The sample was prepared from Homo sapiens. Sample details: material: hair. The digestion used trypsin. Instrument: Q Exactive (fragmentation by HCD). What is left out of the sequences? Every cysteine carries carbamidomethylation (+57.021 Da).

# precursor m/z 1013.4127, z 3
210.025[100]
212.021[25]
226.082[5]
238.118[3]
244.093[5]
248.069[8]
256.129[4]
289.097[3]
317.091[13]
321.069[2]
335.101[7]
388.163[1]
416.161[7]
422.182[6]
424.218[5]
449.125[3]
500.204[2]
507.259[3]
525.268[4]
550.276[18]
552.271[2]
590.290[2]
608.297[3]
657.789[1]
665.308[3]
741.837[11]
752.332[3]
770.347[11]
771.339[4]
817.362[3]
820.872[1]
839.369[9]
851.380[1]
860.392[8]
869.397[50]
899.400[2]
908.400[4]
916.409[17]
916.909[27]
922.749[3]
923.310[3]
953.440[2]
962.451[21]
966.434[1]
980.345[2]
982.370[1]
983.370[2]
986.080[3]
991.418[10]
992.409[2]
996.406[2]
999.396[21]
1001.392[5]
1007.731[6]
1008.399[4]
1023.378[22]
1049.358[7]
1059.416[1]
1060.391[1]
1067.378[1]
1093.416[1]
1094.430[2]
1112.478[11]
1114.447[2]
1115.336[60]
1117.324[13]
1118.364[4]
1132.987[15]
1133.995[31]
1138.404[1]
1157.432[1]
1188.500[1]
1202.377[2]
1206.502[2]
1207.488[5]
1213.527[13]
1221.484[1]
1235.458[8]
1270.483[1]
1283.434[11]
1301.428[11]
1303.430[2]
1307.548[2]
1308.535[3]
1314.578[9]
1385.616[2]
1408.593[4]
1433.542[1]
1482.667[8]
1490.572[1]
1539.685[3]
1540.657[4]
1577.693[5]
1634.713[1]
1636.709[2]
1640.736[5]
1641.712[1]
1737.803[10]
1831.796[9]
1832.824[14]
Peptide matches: {"M[Oxidation]DCCASR[Deamidated]GCSVPTGPATTICSSDKSCR": 0.70}
Precursor neutral mass: 3037.216 Da
Assigned peaks:
  422.182 y3 +SCR
  550.276 y4 +K
  665.308 y5 +D
  752.332 y6 +S
  839.369 y7 +S
  999.396 y8 +C
  500.204 y8 2+
  1112.478 y9 +I
  1213.527 y10 +T
  1314.578 y11 +T
  657.789 y11 2+
  1385.616 y12 +A
  1482.667 y13 +P
  741.837 y13 2+
  1539.685 y14 +G
  770.347 y14 2+
  1640.736 y15 +T
  820.872 y15 2+
  1737.803 y16 +P
  869.397 y16 2+
  962.451 y18 2+ +SV
  1115.336 b9
  1202.377 b10 +S
  1301.428 b11 +V
  982.370 y8-NH3
  860.392 y16-H2O 2+
  953.440 y18-H2O 2+
  1283.434 b11-H2O
  1007.731 precursor-NH3 3+
  238.118 PTG-H2O internal
  248.069 CS internal
  256.129 PTG internal
  317.091 CSS-H2O internal
  321.069 CC internal
  335.101 CSS internal
  424.218 PTGPA internal
  525.268 PTGPAT internal
  983.370 y8-NH3 13C